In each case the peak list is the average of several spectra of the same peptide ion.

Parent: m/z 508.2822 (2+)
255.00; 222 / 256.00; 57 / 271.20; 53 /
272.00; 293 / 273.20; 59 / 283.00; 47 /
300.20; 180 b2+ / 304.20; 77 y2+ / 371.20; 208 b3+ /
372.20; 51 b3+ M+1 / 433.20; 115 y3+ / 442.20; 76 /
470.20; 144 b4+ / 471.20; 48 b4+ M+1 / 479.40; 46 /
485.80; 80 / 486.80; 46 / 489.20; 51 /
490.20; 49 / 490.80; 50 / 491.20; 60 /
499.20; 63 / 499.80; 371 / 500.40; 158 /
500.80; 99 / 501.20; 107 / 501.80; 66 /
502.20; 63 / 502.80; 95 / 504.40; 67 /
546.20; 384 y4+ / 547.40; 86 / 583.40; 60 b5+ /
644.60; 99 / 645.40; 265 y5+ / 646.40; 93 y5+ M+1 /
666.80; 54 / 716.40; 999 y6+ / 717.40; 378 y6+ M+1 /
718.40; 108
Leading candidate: WLAVLEER (confidence 99%)
PTMs: none; Formula: C47H74N12O13; Protein: Acetoacetyl-CoA synthetase (aacs, A3QK15); Protein's organism: Danio rerio; Order taken from the database: W1-L2, E7-R8

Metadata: Organism of origin: Danio rerio. Frag. method: CID. Low-resolution MS/MS; allow 0.5 m/z on fragment masses.